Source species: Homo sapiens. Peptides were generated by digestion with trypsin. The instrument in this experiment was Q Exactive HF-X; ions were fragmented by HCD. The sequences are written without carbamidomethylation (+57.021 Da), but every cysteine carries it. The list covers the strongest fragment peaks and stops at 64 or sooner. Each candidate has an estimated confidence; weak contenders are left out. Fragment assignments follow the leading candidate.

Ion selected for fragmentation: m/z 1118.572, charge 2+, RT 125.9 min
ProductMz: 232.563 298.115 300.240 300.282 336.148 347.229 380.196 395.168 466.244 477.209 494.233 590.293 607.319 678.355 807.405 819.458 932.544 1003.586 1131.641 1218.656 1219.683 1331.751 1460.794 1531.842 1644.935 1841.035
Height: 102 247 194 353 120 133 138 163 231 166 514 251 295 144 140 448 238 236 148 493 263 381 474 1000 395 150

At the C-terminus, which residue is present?
It is lysine (K).

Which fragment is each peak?
mz,ion
347.229,y3 +LSK
819.458,y8
932.544,y9 +I
1003.586,y10 +A
1131.641,y11 +Q
1218.656,y12 +S
1331.751,y13 +L
1460.794,y14 +E
1531.842,y15 +A
1644.935,y16 +I
1841.035,y18 +PV
298.115,b3-98
395.168,b4-98
494.233,b5-98
607.319,b6-98
678.355,b7-98
807.405,b8-98

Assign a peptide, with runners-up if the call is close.
1) NS[Phospho]NPVIAELSQAINSGTLLSK (prob. 90%)

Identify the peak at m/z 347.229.
m/z 347.229 is assigned as y3, that is, the last 3 residues (LSK), charge 1+.